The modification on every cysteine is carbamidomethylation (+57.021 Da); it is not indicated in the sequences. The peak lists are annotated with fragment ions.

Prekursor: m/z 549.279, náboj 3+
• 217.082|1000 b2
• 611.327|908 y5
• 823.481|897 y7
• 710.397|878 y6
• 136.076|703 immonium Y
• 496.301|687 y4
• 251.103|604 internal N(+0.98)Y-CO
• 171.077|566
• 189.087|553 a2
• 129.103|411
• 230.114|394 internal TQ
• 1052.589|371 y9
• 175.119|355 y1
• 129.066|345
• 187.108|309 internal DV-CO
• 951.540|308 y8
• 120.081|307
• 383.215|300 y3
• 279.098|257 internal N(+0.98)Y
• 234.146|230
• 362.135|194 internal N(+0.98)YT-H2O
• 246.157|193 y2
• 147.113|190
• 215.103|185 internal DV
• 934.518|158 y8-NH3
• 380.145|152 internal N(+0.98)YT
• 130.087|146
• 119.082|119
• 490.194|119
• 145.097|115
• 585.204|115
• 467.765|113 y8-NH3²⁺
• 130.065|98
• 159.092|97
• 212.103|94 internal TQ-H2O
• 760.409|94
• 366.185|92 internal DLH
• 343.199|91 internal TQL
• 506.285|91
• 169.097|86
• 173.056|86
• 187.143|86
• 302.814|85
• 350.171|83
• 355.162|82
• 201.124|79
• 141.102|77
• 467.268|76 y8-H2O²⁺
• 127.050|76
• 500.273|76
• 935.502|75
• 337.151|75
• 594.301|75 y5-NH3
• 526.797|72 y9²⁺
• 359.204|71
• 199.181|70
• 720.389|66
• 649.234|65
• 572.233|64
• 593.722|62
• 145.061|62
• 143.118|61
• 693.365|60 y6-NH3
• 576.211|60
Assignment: TDVN(+0.98)YTQLVDLHAR (0.99)
Formula: C71H112N20O25 | Monoisotopic mass: 1644.8107 Da | Explained intensity: 69% | Neutral mass: 1644.815 Da | Stretches of unproven order: T1-D2, V3-Y5

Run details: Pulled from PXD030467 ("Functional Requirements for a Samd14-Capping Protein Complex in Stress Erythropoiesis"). HA-agarose pulldown from NP-40 lysates, SDS-PAGE in-gel reduction, alkylation, trypsin digestion; LC-MS/MS on a 2 h gradient, Waters CSH C18 column, U3000 nanoRSLC coupled to Q Exactive HF. Sample conditions: organism: Mus musculus; material: G1E-ΔEnh cells, anti-HA pulldown.